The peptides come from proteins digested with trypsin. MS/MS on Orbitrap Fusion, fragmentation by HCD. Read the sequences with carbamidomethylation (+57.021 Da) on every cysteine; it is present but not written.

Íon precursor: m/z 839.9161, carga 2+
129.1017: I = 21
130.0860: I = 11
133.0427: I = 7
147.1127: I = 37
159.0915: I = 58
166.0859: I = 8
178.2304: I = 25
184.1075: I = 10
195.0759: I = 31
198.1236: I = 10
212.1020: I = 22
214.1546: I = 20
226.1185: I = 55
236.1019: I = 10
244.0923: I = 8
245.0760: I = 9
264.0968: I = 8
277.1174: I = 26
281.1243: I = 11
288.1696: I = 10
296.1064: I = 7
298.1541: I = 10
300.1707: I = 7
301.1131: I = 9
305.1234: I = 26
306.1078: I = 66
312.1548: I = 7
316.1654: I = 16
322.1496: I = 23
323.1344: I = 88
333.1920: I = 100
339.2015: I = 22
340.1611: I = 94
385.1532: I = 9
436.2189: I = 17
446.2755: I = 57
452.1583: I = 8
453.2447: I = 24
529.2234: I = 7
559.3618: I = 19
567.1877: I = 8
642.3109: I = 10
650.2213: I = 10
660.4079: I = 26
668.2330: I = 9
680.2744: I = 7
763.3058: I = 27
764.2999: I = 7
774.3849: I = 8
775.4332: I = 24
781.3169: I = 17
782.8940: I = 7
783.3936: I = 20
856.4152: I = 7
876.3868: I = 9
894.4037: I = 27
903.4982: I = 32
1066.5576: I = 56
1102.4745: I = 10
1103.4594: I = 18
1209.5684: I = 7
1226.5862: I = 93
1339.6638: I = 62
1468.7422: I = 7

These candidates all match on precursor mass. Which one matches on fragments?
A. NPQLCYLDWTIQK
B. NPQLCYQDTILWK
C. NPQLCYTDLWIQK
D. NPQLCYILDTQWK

B fits best. b and y ions with a match: 9 for A, 14 for B, 9 for C and 10 for D.

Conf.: 99%
Peak identities:
129.10 y1-H2O
130.09 y1-NH3
133.04 imm(C(cam))
147.11 y1
159.09 imm(W)
184.11 a2
195.08 b2-NH3
198.12 internal PQ-CO
212.10 b2
226.12 internal PQ
244.09 internal QD
300.17 internal LW
316.17 y2-NH3
322.15 b3-H2O
323.13 b3-NH3
333.19 y2
339.20 internal PQL
340.16 b3
436.22 b4-NH3
446.28 y3
452.16 internal CYQ
453.24 b4
559.36 y4
567.19 internal CYQD
660.41 y5
774.38 y12-NH3++
775.43 y6
782.89 y12++
903.50 y7
1066.56 y8
1209.57 y9-NH3
1226.59 y9
1339.66 y10